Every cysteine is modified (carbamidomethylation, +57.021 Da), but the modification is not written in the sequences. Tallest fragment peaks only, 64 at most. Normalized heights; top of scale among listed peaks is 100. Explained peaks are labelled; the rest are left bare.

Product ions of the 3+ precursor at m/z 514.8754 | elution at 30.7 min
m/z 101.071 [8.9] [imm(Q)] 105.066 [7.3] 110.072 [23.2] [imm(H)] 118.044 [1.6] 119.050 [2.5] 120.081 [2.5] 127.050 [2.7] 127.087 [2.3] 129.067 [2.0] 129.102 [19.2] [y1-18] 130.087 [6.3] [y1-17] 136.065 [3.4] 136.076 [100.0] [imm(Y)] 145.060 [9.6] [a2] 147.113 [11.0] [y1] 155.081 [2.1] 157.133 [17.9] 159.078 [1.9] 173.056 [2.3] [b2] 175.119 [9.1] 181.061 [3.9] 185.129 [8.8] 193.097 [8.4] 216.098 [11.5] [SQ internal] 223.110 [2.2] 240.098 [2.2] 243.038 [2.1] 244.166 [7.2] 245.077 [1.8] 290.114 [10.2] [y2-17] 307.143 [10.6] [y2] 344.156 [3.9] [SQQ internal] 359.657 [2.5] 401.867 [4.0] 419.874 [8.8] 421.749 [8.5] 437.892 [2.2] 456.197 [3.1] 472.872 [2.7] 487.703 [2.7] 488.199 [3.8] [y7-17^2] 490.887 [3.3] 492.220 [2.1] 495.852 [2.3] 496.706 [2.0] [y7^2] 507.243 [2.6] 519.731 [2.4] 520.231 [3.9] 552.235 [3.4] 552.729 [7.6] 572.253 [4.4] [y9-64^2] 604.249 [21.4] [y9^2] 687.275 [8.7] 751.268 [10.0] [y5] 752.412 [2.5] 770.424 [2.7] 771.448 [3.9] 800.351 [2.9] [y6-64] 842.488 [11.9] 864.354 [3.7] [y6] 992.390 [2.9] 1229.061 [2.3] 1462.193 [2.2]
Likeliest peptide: DGYSQQIM(ox)CHCK
How sure: near certain
Alternative assignments: nothing close
Error: -1.1 ppm | Backbone bonds with an ion: 7 of 11 | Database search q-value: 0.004 | Source protein: Laminin subunit beta 2 (LAMB2, A0ABI8ASV9) | Protein's organism: Felis catus | Precursor neutral mass: 1541.604 Da | Order taken from the database: D1-G2, S4-Q5, M8-H10

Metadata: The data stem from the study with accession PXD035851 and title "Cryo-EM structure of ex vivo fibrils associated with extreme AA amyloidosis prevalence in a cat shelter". Sample source (organism): Felis catus. Sample conditions: strain: domestic short hair; material: kidney; health: AA amyloidosis with renal failure; setting: animal shelter. Protein cleavage by trypsin. For these measurements the instrument was Q Exactive and fragmentation was done by HCD.